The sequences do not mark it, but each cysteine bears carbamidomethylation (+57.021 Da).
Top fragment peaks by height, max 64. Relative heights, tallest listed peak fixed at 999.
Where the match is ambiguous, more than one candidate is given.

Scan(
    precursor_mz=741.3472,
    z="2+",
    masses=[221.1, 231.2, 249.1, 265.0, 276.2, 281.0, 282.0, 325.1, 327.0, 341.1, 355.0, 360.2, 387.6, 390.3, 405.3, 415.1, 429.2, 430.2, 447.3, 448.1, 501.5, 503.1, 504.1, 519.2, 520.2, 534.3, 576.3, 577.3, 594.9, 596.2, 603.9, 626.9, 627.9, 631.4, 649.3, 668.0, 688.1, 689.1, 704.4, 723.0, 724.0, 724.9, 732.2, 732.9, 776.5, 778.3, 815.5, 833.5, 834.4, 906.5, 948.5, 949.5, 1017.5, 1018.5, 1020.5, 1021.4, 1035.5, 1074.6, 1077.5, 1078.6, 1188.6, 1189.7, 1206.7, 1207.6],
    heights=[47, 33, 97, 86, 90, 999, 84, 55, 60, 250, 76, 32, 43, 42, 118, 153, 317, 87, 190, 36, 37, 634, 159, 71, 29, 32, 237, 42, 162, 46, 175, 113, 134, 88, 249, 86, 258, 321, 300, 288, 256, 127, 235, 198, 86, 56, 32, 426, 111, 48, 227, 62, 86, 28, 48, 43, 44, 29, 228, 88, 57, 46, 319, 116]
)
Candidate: unknown

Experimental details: Species sampled: Saccharomyces cerevisiae. The sample: material: Snf2-GFP affinity purification; extract: GFP nanobody pull-down, in-gel trypsin digest. Enzyme used for proteolysis: trypsin. The experiment used Orbitrap Fusion as its mass spectrometer. Fragment tolerance: 0.5 m/z.